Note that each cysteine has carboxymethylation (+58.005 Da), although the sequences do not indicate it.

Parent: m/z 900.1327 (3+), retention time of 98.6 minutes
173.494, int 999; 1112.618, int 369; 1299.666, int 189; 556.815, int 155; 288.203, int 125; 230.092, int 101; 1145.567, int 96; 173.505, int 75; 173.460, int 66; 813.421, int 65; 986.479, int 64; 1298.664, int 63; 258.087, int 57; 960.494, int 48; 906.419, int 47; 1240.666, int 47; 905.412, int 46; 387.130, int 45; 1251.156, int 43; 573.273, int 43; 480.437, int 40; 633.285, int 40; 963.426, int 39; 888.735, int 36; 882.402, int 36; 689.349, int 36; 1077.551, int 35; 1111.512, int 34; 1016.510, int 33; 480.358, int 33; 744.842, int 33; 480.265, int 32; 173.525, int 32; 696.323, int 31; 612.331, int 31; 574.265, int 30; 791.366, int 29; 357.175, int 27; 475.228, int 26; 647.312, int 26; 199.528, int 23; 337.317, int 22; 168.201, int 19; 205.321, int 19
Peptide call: TPLYANELNEIEAQPGGYHVLTLR (0.60)
Fragment ions:
173.494, int 999 (unknown); 1112.618, int 369 (y10); 1299.666, int 189 (unknown); 556.815, int 155 (y10++); 288.203, int 125 (y2); 230.092, int 101 (unknown); 1145.567, int 96 (b10); 173.505, int 75 (unknown); 173.460, int 66 (unknown); 813.421, int 65 (unknown); 986.479, int 64 (unknown); 1298.664, int 63 (unknown); 258.087, int 57 (unknown); 960.494, int 48 (unknown); 906.419, int 47 (unknown); 1240.666, int 47 (y11); 905.412, int 46 (unknown); 387.130, int 45 (unknown); 1251.156, int 43 (unknown); 573.273, int 43 (unknown); 480.437, int 40 (unknown); 633.285, int 40 (unknown); 963.426, int 39 (unknown); 888.735, int 36 (unknown); 882.402, int 36 (unknown); 689.349, int 36 (unknown); 1077.551, int 35 (unknown); 1111.512, int 34 (unknown); 1016.510, int 33 (b9); 480.358, int 33 (unknown); 744.842, int 33 (unknown); 480.265, int 32 (unknown); 173.525, int 32 (unknown); 696.323, int 31 (unknown); 612.331, int 31 (y11-NH3++); 574.265, int 30 (unknown); 791.366, int 29 (unknown); 357.175, int 27 (NEL internal); 475.228, int 26 (unknown); 647.312, int 26 (unknown); 199.528, int 23 (unknown); 337.317, int 22 (unknown); 168.201, int 19 (unknown); 205.321, int 19 (unknown)

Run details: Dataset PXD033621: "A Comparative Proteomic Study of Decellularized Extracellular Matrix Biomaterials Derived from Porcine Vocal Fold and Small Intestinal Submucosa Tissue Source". The sample analysed here came from Sus scrofa. The study compares the proteomes of decellularized extracellular matrix (dECM) biomaterials from two porcine tissue sources. Native vocal fold tissue, vocal fold dECM, and a commercial small intestinal submucosa dECM were each analysed in six runs. Sample conditions: material: vocal fold; treatment: native (not decellularized). Cleavage enzyme: trypsin. Instrument: Orbitrap Fusion.